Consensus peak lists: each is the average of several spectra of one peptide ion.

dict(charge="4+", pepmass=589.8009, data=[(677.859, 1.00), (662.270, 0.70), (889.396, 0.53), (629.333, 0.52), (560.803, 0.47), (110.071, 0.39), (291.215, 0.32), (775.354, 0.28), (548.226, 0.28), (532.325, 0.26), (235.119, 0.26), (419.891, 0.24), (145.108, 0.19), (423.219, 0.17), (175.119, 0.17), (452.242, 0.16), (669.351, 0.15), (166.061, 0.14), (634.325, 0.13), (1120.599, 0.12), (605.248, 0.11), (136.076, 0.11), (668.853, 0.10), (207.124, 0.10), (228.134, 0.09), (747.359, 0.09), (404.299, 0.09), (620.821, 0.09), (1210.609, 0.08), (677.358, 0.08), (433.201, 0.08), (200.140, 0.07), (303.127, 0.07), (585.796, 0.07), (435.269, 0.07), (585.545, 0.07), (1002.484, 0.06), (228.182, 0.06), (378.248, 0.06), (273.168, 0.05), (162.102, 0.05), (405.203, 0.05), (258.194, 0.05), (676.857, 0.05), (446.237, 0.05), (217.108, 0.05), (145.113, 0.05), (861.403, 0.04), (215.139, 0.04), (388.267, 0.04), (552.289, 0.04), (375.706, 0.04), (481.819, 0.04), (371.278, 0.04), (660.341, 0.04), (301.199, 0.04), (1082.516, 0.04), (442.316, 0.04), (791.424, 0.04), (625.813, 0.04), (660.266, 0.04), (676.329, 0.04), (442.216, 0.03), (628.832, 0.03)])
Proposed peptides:
1) [iTRAQ4plex]-GAC[Carbamidomethyl]DGGLNIPHGNNRFPGSK[iTRAQ4plex] (firm)
Chemical formula: C94[13C]6H158N32[15N]2O30S
Monoisotopic mass: 2355.1746 Da
Intensity explained: 80%
Peak identities: 677.859: y11++; 662.270: b6; 889.396: b8; 629.333: y10++; 560.803: y9++; 110.071: immonium H; 291.215: y1; 775.354: b7; 548.226: b4; 532.325: y4; 235.119: internal PH; 419.891: y10+++; 145.108: whole tag; 452.242: y11+++; 669.351: y11-NH3++; 1120.599: y9; 605.248: b5; 668.853: y11-H2O++; 207.124: internal PH-CO; 228.134: internal LN; 747.359: a7; 620.821: y10-NH3++; 433.201: b3; 200.140: internal LN-CO; 585.796: precursor-NH3++++ 13C; 435.269: y3; 585.545: precursor-NH3++++; 1002.484: b9; 378.248: y2; 273.168: b2; 405.203: a3; 861.403: a8; 552.289: y9-NH3++; 1082.516: b10-NH3; 791.424: y13++; 676.329: internal PHGNNR; 442.216: internal GNNR

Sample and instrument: The sample under study is from Plasmodium falciparum. Fragment ions were generated by HCD.